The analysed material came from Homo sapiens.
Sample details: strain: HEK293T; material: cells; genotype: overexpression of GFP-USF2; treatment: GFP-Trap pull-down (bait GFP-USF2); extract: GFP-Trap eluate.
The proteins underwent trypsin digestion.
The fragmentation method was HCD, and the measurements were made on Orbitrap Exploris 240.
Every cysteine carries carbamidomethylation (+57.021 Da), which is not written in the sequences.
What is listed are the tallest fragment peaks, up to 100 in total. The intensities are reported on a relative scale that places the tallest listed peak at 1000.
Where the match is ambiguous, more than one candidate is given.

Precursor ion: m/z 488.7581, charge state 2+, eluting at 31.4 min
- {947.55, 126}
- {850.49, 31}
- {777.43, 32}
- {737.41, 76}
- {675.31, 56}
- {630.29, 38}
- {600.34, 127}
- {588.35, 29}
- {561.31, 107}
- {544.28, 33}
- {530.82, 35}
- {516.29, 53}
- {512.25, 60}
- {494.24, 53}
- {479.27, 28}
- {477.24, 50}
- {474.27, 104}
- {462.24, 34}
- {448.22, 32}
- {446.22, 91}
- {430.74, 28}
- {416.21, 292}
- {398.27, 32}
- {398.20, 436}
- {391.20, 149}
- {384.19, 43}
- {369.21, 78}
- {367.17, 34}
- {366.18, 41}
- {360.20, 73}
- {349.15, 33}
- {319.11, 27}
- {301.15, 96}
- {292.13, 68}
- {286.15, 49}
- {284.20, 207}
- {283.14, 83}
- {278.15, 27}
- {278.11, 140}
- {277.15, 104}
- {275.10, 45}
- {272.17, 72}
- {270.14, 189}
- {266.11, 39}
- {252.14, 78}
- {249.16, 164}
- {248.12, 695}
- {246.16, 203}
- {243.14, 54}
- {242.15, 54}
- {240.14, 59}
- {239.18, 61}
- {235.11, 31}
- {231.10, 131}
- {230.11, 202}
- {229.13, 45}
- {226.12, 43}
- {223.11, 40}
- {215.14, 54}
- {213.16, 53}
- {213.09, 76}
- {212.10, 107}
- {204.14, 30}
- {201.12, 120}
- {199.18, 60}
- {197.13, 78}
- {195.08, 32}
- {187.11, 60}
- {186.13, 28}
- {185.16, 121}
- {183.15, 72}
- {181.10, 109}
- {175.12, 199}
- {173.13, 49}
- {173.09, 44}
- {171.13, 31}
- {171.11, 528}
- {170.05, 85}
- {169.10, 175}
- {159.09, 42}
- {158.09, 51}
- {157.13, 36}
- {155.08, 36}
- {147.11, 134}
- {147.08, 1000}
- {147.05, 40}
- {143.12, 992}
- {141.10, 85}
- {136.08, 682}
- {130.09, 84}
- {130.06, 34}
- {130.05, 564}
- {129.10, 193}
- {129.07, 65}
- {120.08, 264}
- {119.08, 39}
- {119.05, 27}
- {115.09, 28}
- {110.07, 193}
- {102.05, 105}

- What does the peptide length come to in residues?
  Residue count: 9.

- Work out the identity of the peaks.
  147.08 [y1 +Q] | 248.12 [y2 +T] | 416.21 [y4 +PA] | 171.11 [b2 +AV] | 284.20 [b3 +I] | 561.31 [b5 +YN] | 129.07 [y1-H2O] | 130.05 [y1-NH3] | 230.11 [y2-H2O] | 231.10 [y2-NH3] | 301.15 [y3-H2O] | 398.20 [y4-H2O] | 512.25 [y5-H2O] | 675.31 [y6-H2O] | 544.28 [b5-NH3] | 143.12 [a2] | 141.10 [internal PA-CO] | 155.08 [internal AT-H2O] | 169.10 [internal PA] | 173.09 [internal AT] | 185.16 [internal VI-CO] | 212.10 [internal NP] | 213.16 [internal VI] | 249.16 [internal IY-CO] | 252.14 [internal PAT-H2O] | 270.14 [internal PAT] | 277.15 [internal IY] | 278.11 [internal YN] | 283.14 [internal NPA] | 384.19 [internal NPAT] | 391.20 [internal IYN] | 136.08 [imm Y]

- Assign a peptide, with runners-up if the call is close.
  AVIYNPATQ
Conf.: 98%

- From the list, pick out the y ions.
  y1, y2 and y4.

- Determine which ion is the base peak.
  It is y1 at m/z 147.08: the last residue (Q), charge 1+.